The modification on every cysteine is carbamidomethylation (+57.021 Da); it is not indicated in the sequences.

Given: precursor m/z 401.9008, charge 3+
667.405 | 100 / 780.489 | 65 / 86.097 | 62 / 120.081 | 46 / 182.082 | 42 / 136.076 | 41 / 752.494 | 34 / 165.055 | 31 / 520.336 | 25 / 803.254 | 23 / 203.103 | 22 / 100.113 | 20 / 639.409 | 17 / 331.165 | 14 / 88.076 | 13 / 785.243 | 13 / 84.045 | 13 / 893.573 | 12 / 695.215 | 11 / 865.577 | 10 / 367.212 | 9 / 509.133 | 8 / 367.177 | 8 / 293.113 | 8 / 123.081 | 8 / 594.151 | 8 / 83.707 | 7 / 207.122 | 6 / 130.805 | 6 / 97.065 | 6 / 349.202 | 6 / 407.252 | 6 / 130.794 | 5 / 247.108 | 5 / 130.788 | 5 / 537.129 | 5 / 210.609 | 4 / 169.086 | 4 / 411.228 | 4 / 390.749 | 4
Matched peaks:
84.045 → immonium E-H2O
86.097 → immonium L/I
120.081 → immonium F
136.076 → immonium Y
182.082 → y(1)
293.113 → y(2)-H2O
390.749 → b(6)(2+)
407.252 → b(3)
520.336 → b(4)
639.409 → a(5)
667.405 → b(5)
752.494 → a(6)
780.489 → b(6)
865.577 → a(7)
893.573 → b(7)
Ranking:
1. RHLLFLLEY | firm, 99%
PTMs: none | Formula: C59H90N14O13 | Monoisotopic mass: 1202.6812 Da | Precursor mass error: -0.5 ppm | Matched intensity: 66% | Species: Homo sapiens | Observed mass: 1202.681 Da | Residues whose order the peaks leave open: R1-L3

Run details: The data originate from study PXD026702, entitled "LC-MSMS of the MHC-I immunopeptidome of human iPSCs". Organism of origin: Homo sapiens. Recorded for this sample: strain: Fibro-iPSC; material: cells; treatment: interferon gamma; dose: 40 ng/mL; time: 72 hours; extract: MHC class I immunoprecipitation (W6/32). No protease was added before measurement. MS instrument: Q Exactive HF.